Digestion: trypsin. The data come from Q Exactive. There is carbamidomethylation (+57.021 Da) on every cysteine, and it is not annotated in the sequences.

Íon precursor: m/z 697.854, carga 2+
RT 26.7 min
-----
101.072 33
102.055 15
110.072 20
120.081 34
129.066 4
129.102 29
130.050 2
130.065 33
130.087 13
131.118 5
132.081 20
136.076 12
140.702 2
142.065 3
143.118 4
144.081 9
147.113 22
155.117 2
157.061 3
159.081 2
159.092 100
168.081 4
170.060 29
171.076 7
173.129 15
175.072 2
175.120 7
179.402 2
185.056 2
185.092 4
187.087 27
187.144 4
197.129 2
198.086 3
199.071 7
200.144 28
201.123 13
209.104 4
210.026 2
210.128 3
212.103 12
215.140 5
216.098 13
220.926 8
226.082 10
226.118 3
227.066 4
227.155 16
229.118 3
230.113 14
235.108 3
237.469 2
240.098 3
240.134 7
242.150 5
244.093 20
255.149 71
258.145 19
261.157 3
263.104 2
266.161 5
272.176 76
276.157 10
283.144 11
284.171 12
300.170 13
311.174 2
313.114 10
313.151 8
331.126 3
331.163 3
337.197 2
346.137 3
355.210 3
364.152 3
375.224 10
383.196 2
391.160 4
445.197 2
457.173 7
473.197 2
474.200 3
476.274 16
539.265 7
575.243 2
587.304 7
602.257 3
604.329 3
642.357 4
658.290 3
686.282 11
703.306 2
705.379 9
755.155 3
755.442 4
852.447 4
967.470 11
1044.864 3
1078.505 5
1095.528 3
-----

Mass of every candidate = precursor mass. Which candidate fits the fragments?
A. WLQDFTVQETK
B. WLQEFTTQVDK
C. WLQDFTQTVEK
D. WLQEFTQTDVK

Answer: C
Matched b and y fragment ions: 7 for A, 4 for B, 10 for C and 4 for D.

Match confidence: confident, 99%
Fragment assignments: {"147.113": "y1", "276.157": "y2", "375.224": "y3", "476.274": "y4", "604.329": "y5", "705.379": "y6", "852.447": "y7", "967.470": "y8", "1095.528": "y9", "300.170": "b2", "129.102": "y1-H2O", "130.087": "y1-NH3", "258.145": "y2-H2O", "587.304": "y5-NH3", "1078.505": "y9-NH3", "539.265": "y9-H2O^2", "272.176": "a2", "313.151": "int TQT-H2O", "331.163": "int TQT", "364.152": "int DFT", "391.160": "int QDF", "101.072": "Imm-Q", "102.055": "Imm-E", "120.081": "Imm-F", "159.092": "Imm-W"}